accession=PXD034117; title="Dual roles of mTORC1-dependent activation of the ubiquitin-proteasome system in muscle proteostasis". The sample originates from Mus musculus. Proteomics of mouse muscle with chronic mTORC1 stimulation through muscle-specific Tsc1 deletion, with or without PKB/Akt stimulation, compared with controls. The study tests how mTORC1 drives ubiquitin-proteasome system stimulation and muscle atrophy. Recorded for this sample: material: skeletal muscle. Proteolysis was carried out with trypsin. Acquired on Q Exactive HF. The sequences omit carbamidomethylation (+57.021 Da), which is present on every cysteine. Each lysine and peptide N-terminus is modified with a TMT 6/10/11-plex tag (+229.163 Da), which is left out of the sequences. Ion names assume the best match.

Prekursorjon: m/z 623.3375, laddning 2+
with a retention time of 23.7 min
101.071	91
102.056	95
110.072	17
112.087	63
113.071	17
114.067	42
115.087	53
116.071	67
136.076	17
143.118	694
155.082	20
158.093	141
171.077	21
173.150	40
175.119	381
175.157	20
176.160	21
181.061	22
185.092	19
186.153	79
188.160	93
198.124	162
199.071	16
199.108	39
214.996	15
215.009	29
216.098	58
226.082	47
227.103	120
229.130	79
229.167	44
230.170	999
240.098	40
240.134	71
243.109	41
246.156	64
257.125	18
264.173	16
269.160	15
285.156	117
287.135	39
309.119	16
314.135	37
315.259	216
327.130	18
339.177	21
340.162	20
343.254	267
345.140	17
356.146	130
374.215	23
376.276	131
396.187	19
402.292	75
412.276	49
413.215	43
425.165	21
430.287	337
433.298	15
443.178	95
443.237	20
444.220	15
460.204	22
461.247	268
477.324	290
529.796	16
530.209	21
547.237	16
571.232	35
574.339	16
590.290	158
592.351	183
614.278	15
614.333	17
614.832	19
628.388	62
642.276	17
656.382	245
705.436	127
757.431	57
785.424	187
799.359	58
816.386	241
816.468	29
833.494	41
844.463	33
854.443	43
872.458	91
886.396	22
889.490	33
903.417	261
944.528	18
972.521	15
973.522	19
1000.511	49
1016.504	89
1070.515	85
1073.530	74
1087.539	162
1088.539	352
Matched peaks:
- y1, 175.119
- y2, 246.156
- y3, 374.215
- y4, 461.247
- y5, 590.290
- y7, 816.386
- y8, 903.417
- b1, 343.254
- b2, 430.287
- b4, 656.382
- b5, 785.424
- b6, 872.458
- b7, 1000.511
- y1-NH3, 158.093
- y2-NH3, 229.130
- y4-H2O, 443.237
- y4-NH3, 444.220
- y5-NH3^2, 287.135
- y7-NH3, 799.359
- y8-NH3, 886.396
- b2-H2O, 412.276
- b6-H2O, 854.443
- a1, 315.259
- a2, 402.292
- a4, 628.388
- a5, 757.431
- a6, 844.463
- a7, 972.521
- prec-H2O^2, 614.333
- int. SPE, 314.135
- int. ESQ-H2O, 327.130
- int. ESQ, 345.140
- int. PEE, 356.146
- int. SPEE, 443.178
- int. PEESQ, 571.232
- int. PEESQA, 642.276
- Q immonium, 101.071
- E immonium, 102.056
- R-NH3 immonium, 112.087
- tag ion, 230.170
- prec-H2O^2+i, 614.832
- a7+i, 973.522
Candidate peptides:
1. LSPEESQAR [very strong, 99%]
Mods: only the fixed ones
Error: +3.3 ppm
Intensity explained: 57%
Bond coverage: 7 of 8
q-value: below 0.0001
Protein: Reticulocalbin-3 (Rcn3, Q8BH97)
Species: Mus musculus
Measured neutral mass: 1244.660 Da
Residues whose order the peaks leave open: P3-E4